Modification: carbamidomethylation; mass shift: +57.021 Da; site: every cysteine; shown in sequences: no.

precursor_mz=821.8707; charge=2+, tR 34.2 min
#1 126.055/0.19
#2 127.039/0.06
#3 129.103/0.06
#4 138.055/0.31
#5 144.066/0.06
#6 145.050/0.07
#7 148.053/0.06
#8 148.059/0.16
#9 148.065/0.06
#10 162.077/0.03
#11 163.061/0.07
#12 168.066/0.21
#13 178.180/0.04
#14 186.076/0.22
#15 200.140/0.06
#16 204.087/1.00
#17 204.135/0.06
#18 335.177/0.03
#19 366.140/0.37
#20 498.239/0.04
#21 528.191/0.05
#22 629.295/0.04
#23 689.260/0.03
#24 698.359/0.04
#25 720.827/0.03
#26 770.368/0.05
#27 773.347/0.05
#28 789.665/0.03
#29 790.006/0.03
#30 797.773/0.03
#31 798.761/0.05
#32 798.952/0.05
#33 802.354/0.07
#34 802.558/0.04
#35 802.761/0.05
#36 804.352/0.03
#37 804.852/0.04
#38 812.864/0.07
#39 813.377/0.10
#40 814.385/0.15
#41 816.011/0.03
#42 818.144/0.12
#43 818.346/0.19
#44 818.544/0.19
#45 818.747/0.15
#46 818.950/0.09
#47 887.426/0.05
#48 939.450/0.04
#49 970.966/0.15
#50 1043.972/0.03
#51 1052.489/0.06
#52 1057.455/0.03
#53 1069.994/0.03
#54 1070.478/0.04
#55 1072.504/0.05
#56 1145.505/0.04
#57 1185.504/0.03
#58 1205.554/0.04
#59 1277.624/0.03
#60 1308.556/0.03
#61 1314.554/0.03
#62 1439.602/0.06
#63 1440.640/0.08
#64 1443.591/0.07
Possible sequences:
1. AKEEQQ(+0.98)DDTVYMGK 0.85
2. AKEEQ(+0.98)QDDTVYMGK 0.05
Positional isomers that this scan does not fully resolve.
Mods: deamidation on Q6
Formula: C68H107N17O28S
Share of listed intensity explained: 13%
Precursor neutral mass: 1641.727 Da
Fragment annotation under the best match: 813.377 y7; 812.864 precursor-H2O++; 1443.591 y12; 204.135 y2; 1439.602 b12; 129.103 y1-H2O; 200.140 b2; 498.239 y4; 1145.505 b10; 698.359 y6; 1185.504 y10; 1308.556 b11; 1314.554 y11; 335.177 y3; 1057.455 y9

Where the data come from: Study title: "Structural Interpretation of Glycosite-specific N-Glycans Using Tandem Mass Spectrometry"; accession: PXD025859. Conditions of this sample: organism: Mus musculus; material: brain; treatment: sialidase. The proteins had been digested by trypsin. Spectra were acquired by HCD fragmentation; the instrument was Orbitrap Fusion Lumos.